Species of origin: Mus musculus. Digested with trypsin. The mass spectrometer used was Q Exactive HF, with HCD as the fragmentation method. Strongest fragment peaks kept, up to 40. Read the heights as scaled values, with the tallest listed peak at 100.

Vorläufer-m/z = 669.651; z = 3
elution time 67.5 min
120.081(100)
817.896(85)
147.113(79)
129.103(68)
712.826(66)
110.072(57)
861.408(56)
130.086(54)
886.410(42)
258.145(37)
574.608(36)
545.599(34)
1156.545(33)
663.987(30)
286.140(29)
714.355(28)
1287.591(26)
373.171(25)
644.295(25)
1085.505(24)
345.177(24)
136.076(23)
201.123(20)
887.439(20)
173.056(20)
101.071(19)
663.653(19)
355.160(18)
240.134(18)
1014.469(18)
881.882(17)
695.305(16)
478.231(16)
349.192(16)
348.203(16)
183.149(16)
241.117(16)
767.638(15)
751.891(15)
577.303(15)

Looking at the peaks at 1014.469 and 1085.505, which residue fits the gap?
The separation is 71.036, consistent with alanine (A) at residue mass 71.037.

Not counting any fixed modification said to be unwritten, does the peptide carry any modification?
Yes, as follows: deamidation on N1.

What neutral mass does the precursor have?
Mass (neutral) 2005.931 Da, computed as (m/z − 1.00728) × 3.

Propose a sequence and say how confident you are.
N(deam)GLSPLHMAAQGDHVECVK
Conf.: fairly confident

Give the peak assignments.
Imm-Q 101.071
Imm-H 110.072
y1-H2O 129.103
y1-NH3 130.086
y1 147.113
b2 173.056
int LS 201.123
a3 258.145
b3 286.140
a4 345.177
int PLH 348.203
y3 349.192
b4-H2O 355.160
b4 373.171
y4 478.231
y16^3 574.608
y5 577.303
y12^2 644.295
p-H2O^3 663.653
p-H2O^3+i 663.987
y13^2 712.826
y6 714.355
y15^2 817.896
y16^2 861.408
y8 886.410
y9 1014.469
y10 1085.505
y11 1156.545
y12 1287.591